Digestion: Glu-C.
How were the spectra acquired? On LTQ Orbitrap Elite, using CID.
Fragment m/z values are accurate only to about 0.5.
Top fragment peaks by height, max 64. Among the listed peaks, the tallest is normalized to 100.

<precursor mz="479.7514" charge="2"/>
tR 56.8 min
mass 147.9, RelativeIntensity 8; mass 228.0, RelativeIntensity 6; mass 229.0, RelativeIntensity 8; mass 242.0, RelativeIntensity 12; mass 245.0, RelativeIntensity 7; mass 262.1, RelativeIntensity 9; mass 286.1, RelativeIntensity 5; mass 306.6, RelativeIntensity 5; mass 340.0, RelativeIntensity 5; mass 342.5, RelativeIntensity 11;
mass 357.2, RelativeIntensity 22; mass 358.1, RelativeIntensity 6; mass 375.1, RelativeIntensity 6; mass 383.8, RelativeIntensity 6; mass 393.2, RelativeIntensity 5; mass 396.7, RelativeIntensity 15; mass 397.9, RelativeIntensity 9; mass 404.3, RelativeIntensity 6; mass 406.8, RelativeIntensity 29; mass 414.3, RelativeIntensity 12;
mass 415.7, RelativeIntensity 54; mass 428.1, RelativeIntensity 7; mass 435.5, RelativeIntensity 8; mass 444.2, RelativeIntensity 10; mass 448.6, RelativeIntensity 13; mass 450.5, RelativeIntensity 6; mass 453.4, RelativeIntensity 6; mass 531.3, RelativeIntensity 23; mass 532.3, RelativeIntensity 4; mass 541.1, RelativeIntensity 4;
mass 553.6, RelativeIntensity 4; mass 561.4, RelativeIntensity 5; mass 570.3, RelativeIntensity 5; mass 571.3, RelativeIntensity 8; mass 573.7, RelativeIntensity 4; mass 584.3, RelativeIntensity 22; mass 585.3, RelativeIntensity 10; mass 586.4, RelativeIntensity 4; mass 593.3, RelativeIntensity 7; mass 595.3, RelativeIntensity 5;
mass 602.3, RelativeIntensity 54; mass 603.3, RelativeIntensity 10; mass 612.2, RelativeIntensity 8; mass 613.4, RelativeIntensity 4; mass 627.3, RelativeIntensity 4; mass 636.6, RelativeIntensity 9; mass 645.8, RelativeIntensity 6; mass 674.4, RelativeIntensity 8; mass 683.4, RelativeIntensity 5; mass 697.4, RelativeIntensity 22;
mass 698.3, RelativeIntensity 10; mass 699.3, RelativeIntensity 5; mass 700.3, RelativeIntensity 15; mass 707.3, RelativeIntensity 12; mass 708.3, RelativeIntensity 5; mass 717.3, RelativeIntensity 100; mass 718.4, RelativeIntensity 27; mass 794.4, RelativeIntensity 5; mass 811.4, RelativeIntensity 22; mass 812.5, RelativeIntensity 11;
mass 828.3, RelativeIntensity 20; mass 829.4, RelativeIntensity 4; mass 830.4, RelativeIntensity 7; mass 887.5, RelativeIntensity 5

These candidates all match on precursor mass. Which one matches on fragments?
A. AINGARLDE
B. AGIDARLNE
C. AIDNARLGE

Result: B, AGIDARLNE. Matched b and y ions by option: 6 for A, 16 for B and 5 for C.

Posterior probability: 0.99
Interpreted peaks:
* 147.9 = y_1
* 242.0 = b_3
* 245.0 = y_2-NH3
* 262.1 = y_2
* 357.2 = b_4
* 375.1 = y_3
* 415.7 = y_7++
* 428.1 = b_5
* 444.2 = y_8++
* 531.3 = y_4
* 532.3 = y_4 isotope
* 584.3 = b_6
* 602.3 = y_5
* 603.3 = y_5 isotope
* 697.4 = b_7
* 698.3 = b_7 isotope
* 700.3 = y_6-NH3
* 717.3 = y_6
* 718.4 = y_6 isotope
* 794.4 = b_8-NH3
* 811.4 = b_8
* 812.5 = b_8 isotope
* 830.4 = y_7
* 887.5 = y_8